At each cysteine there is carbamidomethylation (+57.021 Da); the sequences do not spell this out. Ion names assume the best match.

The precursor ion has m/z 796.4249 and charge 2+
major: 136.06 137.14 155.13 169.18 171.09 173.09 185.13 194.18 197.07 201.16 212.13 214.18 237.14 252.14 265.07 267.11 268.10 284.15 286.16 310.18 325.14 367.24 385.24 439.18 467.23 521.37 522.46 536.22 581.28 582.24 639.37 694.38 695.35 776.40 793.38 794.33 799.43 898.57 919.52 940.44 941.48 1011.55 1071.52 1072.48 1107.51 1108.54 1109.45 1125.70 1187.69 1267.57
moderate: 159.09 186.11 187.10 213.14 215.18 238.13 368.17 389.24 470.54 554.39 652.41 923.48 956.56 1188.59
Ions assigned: 137.14 y1-H2O, 155.13 y1, 173.09 a2, 194.18 y2-H2O, 201.16 b2, 212.13 y2, 325.14 y3, 439.18 a4, 467.23 b4, 521.37 y5, 522.46 y5 iso1, 536.22 b9 2+, 581.28 b5, 582.24 b5 iso1, 652.41 y6, 694.38 b6, 695.35 b6 iso1, 776.40 b7-NH3, 793.38 b7, 794.33 b7 iso1, 799.43 y7, 898.57 y8, 923.48 b8-NH3, 940.44 b8, 941.48 b8 iso1, 1011.55 y9, 1071.52 b9, 1072.48 b9 iso1, 1125.70 y10, 1267.57 b11
Potential peptides:
1) AEEHNIVFMPVIGK(+8)	very strong, 99%
Mods: a heavy SILAC label on K14
Chemical formula: C66[13C]6H114N16[15N]2O20S
Precursor mass error: +2.1 ppm
Explained intensity: 53%
Backbone bonds with an ion: 10 of 13
Protein's organism: Homo sapiens
Order not shown by the fragments: A1-E2, E3-H4, P10-V11

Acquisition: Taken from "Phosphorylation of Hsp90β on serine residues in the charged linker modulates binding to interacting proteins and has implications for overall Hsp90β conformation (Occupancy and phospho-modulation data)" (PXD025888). The material is from Homo sapiens. The mass spectrometer was Orbitrap Fusion. MS2 resolution: low (0.5 m/z tolerance).